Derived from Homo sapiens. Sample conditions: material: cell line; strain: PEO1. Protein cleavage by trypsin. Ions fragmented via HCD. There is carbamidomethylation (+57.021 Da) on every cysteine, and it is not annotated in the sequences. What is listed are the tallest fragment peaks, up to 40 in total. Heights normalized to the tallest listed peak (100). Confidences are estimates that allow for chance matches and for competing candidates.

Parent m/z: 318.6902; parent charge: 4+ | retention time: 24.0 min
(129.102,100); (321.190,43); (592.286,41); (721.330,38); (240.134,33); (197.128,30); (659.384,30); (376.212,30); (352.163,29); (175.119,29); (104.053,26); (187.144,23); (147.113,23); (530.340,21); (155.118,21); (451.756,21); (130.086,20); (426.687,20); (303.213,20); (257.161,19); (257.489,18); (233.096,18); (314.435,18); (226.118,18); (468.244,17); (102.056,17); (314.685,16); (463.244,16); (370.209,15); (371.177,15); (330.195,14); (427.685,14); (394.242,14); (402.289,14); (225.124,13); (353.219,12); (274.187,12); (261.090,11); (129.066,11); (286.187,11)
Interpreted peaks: 129.102 -> y1-H2O | 321.190 -> y5-H2O²⁺ | 240.134 -> b2-NH3 | 659.384 -> y5 | 147.113 -> y1 | 530.340 -> y4 | 451.756 -> y7²⁺ | 130.086 -> y1-NH3 | 303.213 -> y2 | 257.161 -> b2 | 314.435 -> prec-NH3⁴⁺ | 468.244 -> b4-NH3 | 102.056 -> imm(E) | 314.685 -> prec-NH3⁴⁺ iso1 | 330.195 -> y5²⁺ | 394.242 -> y6²⁺ | 353.219 -> b3-NH3 | 286.187 -> y2-NH3
Rank 1: KQLDKEQVRK, 0.99
PTMs: none
Chemical formula: C54H98N18O17
Precursor error: -3.2 ppm
Cleavages seen: 7 of 9
Protein's organism: Homo sapiens
Precursor neutral mass: 1270.732 Da
Residues the ladder does not order: K1-Q2, Q7-V8